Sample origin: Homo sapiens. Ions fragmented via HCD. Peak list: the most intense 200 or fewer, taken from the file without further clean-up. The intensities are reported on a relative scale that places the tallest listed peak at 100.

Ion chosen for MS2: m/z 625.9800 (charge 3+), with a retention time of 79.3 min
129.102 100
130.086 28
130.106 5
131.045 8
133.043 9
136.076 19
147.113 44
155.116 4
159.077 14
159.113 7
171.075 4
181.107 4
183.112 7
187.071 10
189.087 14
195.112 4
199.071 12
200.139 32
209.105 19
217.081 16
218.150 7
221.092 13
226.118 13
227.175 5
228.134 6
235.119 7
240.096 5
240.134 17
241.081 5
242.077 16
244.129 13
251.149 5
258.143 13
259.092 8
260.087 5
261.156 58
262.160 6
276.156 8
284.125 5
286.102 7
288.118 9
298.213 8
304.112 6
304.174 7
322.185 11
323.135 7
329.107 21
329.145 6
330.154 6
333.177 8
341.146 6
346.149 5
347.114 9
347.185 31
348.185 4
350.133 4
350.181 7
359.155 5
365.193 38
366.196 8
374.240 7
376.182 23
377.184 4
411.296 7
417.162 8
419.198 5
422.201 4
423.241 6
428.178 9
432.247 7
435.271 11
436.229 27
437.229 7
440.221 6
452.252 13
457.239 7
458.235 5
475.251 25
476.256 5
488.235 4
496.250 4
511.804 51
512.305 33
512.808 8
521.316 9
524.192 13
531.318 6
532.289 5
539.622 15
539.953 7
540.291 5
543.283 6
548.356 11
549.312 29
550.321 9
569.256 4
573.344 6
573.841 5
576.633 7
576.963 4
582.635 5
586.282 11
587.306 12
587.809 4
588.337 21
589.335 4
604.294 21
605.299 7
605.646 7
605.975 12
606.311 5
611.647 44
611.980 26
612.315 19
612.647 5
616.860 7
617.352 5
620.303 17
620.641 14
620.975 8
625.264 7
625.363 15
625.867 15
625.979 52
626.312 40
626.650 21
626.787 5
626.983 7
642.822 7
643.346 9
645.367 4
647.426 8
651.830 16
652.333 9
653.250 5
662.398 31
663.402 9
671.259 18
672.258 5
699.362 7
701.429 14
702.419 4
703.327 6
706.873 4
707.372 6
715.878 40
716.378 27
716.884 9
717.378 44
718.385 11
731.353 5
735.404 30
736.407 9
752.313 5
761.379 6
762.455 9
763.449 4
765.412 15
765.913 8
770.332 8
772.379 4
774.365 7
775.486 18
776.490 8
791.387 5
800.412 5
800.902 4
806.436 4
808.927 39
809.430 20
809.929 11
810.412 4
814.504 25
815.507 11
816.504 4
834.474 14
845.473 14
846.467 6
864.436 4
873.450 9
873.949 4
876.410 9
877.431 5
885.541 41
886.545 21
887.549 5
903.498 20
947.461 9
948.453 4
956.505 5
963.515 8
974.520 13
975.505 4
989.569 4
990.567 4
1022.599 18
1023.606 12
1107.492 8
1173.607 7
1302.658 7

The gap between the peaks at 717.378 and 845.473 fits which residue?
A difference of 128.095 is observed; it matches lysine (K), residue mass 128.095.

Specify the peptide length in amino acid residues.
16 residues in total.

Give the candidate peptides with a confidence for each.
(carb)-SESVKEAQEKLEQAEK - very strong

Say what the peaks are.
129.10 (y1-H2O) | 130.09 (y1-NH3) | 130.11 (y1-H2O+i) | 131.05 (b1) | 147.11 (y1) | 242.08 (b2-H2O) | 258.14 (y2-H2O) | 260.09 (b2) | 276.16 (y2) | 329.11 (b3-H2O) | 329.15 (internal EAQ) | 423.24 (y7²⁺) | 428.18 (b4-H2O) | 457.24 (y4-H2O) | 475.25 (y4) | 476.26 (y4+i) | 539.62 (y14³⁺) | 539.95 (y14³⁺+i) | 540.29 (y14³⁺+2i) | 543.28 (y9-NH3²⁺) | 582.64 (y15³⁺) | 586.28 (y5-H2O) | 587.31 (y10²⁺) | 587.81 (y10²⁺+i) | 604.29 (y5) | 605.30 (y5+i) | 620.30 (prec-NH3³⁺) | 620.64 (prec-NH3³⁺+i) | 620.98 (prec-NH3³⁺+2i) | 625.98 (prec³⁺) | 626.31 (prec³⁺+i) | 626.65 (prec³⁺+2i) | 626.98 (prec³⁺+3i) | 642.82 (y11-H2O²⁺) | 651.83 (y11²⁺) | 652.33 (y11²⁺+i) | 699.36 (y6-H2O) | 703.33 (b6) | 706.87 (y12-H2O²⁺) | 707.37 (y12-NH3²⁺) | 715.88 (y12²⁺) | 716.38 (y12²⁺+i) | 716.88 (y12²⁺+2i) | 717.38 (y6) | 718.39 (y6+i) | 765.41 (y13²⁺) | 765.91 (y13²⁺+i) | 774.37 (b7) | 800.41 (y14-NH3²⁺) | 800.90 (b14²⁺) | 808.93 (y14²⁺) | 809.43 (y14²⁺+i) | 809.93 (y14²⁺+2i) | 845.47 (y7) | 864.44 (y15-H2O²⁺) | 873.45 (y15²⁺) | 873.95 (y15²⁺+i) | 956.51 (y8-H2O) | 974.52 (y8) | 1173.61 (y10) | 1302.66 (y11)